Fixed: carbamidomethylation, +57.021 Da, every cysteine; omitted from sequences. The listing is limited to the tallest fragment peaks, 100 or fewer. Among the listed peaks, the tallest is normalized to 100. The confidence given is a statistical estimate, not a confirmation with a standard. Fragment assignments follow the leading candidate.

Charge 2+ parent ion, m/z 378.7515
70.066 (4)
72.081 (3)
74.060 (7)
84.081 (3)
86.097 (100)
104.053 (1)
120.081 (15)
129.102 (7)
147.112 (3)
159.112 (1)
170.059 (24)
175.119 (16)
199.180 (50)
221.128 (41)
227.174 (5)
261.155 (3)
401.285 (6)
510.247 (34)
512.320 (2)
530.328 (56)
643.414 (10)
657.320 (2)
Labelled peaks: 147.112 y1 +K, 261.155 y2 +N, 530.328 y5 +GVL, 643.414 y6 +L, 227.174 b2 +LL, 129.102 y1-H2O, 199.180 a2, 72.081 imm. V, 84.081 imm. K-NH3, 86.097 imm. L/I
Top candidate: LLGVLNK - 65% or ILAQLAK - 20% or ILGVLNK - 10%

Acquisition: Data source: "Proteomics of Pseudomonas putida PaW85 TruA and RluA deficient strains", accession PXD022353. The biological material was derived from Pseudomonas putida KT2440. The sample: strain: PaW85 (KT2440 isogenic); material: whole cells; genotype: wild type; medium: M9 glucose + casamino acids; time: mid-log phase. Proteins were subjected to digestion with trypsin. MS instrument: LTQ Orbitrap XL.